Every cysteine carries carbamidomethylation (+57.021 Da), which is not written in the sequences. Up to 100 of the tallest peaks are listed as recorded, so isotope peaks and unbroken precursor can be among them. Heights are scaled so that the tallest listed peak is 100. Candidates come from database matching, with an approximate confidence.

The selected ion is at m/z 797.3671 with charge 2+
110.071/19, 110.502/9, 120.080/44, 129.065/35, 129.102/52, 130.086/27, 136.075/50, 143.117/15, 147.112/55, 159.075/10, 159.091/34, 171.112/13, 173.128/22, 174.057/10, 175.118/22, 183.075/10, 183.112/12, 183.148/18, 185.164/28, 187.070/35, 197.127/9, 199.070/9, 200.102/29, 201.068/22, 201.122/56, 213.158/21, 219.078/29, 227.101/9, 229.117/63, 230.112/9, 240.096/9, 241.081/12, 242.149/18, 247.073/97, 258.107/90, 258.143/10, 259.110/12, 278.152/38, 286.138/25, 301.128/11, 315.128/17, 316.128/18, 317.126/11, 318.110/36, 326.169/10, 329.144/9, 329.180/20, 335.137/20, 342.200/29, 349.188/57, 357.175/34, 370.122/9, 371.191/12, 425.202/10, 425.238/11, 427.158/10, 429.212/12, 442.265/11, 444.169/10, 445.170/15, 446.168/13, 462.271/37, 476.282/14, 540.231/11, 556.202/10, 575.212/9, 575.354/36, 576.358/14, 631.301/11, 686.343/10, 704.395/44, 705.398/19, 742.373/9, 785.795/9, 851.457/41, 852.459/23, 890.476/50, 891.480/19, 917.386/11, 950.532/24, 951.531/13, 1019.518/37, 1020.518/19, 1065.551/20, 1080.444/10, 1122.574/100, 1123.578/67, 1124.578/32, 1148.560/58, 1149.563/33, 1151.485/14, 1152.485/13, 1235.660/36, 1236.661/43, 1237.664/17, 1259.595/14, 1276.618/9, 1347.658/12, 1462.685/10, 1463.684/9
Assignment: MDAQEEWELLAMK
How sure: confident
PTMs: none | Chemical formula: C69H108N16O23S2 | Theoretical neutral mass: 1592.7215 Da | Bond coverage: 12 of 12 | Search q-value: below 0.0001 | Neutral mass: 1592.720 Da
Marked peaks:
| m/z | ion |
|---|---|
| 129.102 | y1-18 |
| 130.086 | y1-17 |
| 147.112 | y1 |
| 159.091 | W immonium |
| 219.078 | a2 |
| 247.073 | b2 |
| 278.152 | y2 |
| 315.128 | internal DAQ |
| 318.110 | b3 |
| 329.144 | internal AQE |
| 349.188 | y3 |
| 427.158 | internal EEW-18 |
| 429.212 | internal WEL |
| 444.169 | internal DAQE |
| 445.170 | internal EEW |
| 462.271 | y4 |
| 575.212 | b5 |
| 575.354 | y5 |
| 576.358 | y5 M+1 |
| 704.395 | y6 |
| 705.398 | y6 M+1 |
| 890.476 | y7 |
| 891.480 | y7 M+1 |
| 1019.518 | y8 |
| 1020.518 | y8 M+1 |
| 1148.560 | y9 |
| 1149.563 | y9 M+1 |
| 1259.595 | y10-17 |
| 1276.618 | y10 |
| 1347.658 | y11 |
| 1462.685 | y12 |
| 1463.684 | y12 M+1 |
Further peaks fit a co-eluting peptide: AGEVLGDVFEVSTIR, charge 2, m/z 796.42; its peaks: b2 129.065, y1 175.118, b3 258.107, b4 357.175, y4 476.282, y7 851.457, y8 950.532, y9 1065.551, y10 1122.574, y11 1235.660

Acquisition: Species of origin: Sparus aurata. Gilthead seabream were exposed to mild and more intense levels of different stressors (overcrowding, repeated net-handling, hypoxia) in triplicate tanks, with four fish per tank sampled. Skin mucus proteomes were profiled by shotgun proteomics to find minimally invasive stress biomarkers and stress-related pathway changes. Sample details: material: skin mucus; treatment: hypoxia. Proteins were digested with trypsin. Note that the instrument was Q Exactive.